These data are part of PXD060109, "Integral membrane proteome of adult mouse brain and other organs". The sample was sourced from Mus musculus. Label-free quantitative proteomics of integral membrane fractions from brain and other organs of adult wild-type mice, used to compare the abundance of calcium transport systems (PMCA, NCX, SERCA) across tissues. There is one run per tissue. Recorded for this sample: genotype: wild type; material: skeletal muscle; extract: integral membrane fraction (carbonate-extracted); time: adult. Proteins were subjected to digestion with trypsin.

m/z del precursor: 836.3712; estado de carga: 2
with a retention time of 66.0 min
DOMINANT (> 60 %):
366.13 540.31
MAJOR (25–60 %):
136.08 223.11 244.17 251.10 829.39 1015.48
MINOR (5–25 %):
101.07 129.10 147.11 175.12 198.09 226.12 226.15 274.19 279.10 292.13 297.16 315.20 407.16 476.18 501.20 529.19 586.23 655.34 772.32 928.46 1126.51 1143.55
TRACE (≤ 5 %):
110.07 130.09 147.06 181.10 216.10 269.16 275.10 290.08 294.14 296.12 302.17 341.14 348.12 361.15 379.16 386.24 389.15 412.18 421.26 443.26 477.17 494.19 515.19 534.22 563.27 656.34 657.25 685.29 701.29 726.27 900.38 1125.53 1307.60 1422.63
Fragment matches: y1 +K 147.11, y2 +P 244.17, y3 +A 315.20, y4 +A 386.24, y5 +G 443.26, y6 +P 540.31, y7 +D 655.34, y8 +C[Propionamide] 829.39, y9 +V 928.46, y10 +S 1015.48, y11 +Q 1143.55, b2 +SY 251.10, b3 +D 366.13, b4 +Y 529.19, b5 +Q 657.25, y1-18 129.10, y1-17 130.09, y2-18 226.15, y11-18 1125.53, y11-17 1126.51, y11-18^2+ 563.27, b3-18 348.12, b6-18 726.27, a2 223.11, a4 501.20, QS-18 internal 198.09, QS internal 216.10, PGA internal 226.12, YD internal 279.10, C[Propionamide]D internal 290.08, YQ internal 292.13, PGAA internal 297.16, DPGA internal 341.14, YQS-18 internal 361.15, YQS internal 379.16, VC[Propionamide]D internal 389.15, DYQ internal 407.16, SVC[Propionamide]D internal 476.18, DYQS internal 494.19, immonium Q 101.07, immonium Y 136.08
Candidates, best first: {"SYDYQSVC[Propionamide]DPGAAPK": 0.90}
Modified residues: propionamide on C8 | Chemical formula: C72H106N18O26S | Mass error: +1.9 ppm | Share of listed intensity explained: 86% | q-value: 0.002 | Protein match: Voltage-dependent calcium channel subunit alpha-2/delta-1 (Cacna2d1, O08532) | Protein's organism: Mus musculus | Measured neutral mass: 1670.728 Da | Order not shown by the fragments: S1-Y2